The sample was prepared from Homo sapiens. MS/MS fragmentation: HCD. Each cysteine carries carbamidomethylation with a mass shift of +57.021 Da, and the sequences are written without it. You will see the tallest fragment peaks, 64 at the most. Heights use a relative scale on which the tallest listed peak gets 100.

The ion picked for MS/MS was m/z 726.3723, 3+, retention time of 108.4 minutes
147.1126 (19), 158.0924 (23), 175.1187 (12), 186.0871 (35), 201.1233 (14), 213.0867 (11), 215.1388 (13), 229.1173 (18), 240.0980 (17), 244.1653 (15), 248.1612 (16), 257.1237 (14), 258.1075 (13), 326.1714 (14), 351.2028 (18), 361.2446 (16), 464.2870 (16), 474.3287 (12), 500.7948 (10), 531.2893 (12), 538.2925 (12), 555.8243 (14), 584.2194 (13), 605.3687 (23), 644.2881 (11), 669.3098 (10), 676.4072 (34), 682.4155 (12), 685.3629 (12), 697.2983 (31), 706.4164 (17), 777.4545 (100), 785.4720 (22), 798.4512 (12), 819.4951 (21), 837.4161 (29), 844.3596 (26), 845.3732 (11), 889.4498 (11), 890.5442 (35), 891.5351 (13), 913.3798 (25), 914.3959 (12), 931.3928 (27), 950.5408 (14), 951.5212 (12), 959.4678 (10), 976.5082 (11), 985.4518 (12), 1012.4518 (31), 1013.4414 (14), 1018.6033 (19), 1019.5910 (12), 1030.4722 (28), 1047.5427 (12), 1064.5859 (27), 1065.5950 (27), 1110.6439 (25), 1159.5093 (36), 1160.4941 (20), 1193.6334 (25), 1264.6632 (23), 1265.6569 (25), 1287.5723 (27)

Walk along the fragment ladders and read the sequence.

The precursor, m/z 726.3723 with charge state 3+, has neutral mass 2176.095 Da.

From a start of water plus a proton (19.018), the y ions read from the C-terminal end:
y1 147.1126: +128.0948 = K
y2 248.1612: +101.0486 = T
y3 361.2446: +113.0834 = L/I
y4 474.3287: +113.0841 = L/I
y5 605.3687: +131.0400 = M
y6 676.4072: +71.0385 = A
y7 777.4545: +101.0473 = T
y8 890.5442: +113.0897 = L/I
y9 1018.6033: +128.0591 = Q
Last y -> MH+ (whole peptide): 1158.50 = a gap that this step does not resolve

b ions, from the N-terminus, starting at a proton (1.007):
b? 584.2194: +583.2121 = a gap that this step does not resolve
b? 697.2983: +113.0789 = L/I
b? 844.3596: +147.0613 = F
b? 931.3928: +87.0332 = S
b? 1030.4722: +99.0794 = V
b? 1159.5093: +129.0371 = E
b? 1287.5723: +128.0630 = Q

Putting the steps together: (583.2121 Da)LFSVEQLTAMLLTK. This is not a full sequence. Read L as L or I.

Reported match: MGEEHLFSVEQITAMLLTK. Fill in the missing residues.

583.2121 = MGEEH (calculated 583.206)
The peptide's calculated mass is 2176.091 Da.

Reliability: very strong
Annotated peaks: 147.1126 [y1]; 201.1233 [internal VE-CO]; 215.1388 [internal IT]; 229.1173 [internal VE]; 240.0980 [internal EQ-H2O]; 248.1612 [y2]; 258.1075 [internal EQ]; 361.2446 [y3]; 474.3287 [y4]; 500.7948 [y9-H2O++]; 584.2194 [b5]; 605.3687 [y5]; 644.2881 [b11++]; 676.4072 [y6]; 697.2983 [b6]; 777.4545 [y7]; 844.3596 [b7]; 890.5442 [y8]; 913.3798 [b8-H2O]; 931.3928 [b8]; 1012.4518 [b9-H2O]; 1018.6033 [y9]; 1030.4722 [b9]; 1159.5093 [b10]; 1287.5723 [b11]